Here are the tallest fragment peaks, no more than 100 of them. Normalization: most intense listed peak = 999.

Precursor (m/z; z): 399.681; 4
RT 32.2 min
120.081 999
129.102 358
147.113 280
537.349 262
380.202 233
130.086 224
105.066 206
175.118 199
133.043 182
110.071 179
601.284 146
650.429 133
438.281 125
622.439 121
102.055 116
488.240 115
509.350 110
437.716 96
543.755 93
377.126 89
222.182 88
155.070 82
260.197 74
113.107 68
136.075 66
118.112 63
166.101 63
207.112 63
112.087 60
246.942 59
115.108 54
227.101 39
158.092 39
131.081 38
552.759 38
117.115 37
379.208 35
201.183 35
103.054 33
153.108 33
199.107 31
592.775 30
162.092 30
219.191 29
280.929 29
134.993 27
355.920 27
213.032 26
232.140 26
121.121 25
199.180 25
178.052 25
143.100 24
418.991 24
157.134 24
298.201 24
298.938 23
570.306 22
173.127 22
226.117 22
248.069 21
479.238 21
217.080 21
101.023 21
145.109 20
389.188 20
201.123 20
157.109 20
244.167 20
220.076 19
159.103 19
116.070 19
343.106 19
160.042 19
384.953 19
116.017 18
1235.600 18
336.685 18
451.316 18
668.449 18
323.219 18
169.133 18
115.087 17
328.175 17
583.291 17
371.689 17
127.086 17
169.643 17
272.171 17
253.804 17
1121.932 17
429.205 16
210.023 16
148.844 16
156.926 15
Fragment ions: imm. F = 120.081, y6++ = 380.202, y1 = 175.118, imm. C(cam) = 133.043, imm. H = 110.071, y10++ = 601.284, imm. E = 102.055, y8++ = 488.240, y7++ = 437.716, y9-H2O++ = 543.755, b3-H2O = 377.126, a2 = 207.112, imm. R-NH3 = 112.087, y1-NH3 = 158.092, y9++ = 552.759, y3 = 379.208, y10-NH3++ = 592.775, y2 = 232.140, y8-H2O++ = 479.238, y1-H2O = 157.109, y5++ = 336.685, y5-NH3++ = 328.175, y6-NH3++ = 371.689, y6+++ = 253.804, y7-NH3++ = 429.205
Candidate: FSC[+57.0215]PETDSHRFGR
Confidence: 99%
Mods: carbamidomethylation on C3
Calculated monoisotopic mass: 1594.6947 Da
Cleavages seen: 9 of 12
Source protein: Carnitine O-palmitoyltransferase 1, liver isoform (CPT1A, P50416)
Location: 740-752
Species: Homo sapiens
Observed mass: 1594.695 Da
Residues whose order the peaks leave open: F1-C3, H9-R10

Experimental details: The specimen is from Homo sapiens. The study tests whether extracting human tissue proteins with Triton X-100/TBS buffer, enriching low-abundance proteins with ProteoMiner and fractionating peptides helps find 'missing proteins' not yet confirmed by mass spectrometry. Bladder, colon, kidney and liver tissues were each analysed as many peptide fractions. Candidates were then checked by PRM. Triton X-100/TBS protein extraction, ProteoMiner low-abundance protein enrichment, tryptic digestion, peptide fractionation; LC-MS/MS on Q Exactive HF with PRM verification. Sample conditions: material: colon tissue; method: LC-MS/MS, Q Exactive HF. Digestion enzyme: trypsin. Fragmentation | HCD.